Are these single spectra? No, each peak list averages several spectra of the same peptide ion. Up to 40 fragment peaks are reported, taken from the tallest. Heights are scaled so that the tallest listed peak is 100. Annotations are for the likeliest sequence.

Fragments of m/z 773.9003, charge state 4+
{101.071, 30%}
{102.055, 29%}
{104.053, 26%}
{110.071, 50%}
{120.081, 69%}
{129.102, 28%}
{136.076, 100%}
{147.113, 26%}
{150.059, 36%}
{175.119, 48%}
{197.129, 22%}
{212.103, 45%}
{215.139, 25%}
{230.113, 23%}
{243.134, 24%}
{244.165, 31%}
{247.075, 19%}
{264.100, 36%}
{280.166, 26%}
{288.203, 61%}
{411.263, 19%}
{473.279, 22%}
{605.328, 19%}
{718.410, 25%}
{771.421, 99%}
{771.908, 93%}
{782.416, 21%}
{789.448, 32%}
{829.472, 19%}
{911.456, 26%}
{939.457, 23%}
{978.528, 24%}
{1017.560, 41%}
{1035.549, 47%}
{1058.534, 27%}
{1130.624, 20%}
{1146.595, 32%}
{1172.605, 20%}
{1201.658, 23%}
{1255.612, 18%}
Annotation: 147.113 = y1 +K; 1130.624 = y10; 1201.658 = y11 +A; 129.102 = y1-H2O; 104.053 = Imm-M; 110.071 = Imm-H; 120.081 = Imm-F
Assignment: PIIAANMDTVGTFSMASALASFDILTAVHK
Confidence: 60%
Competing matches: something else (prob. 40%)

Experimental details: The material is from Escherichia coli. Tandem mass spectra were obtained by HCD.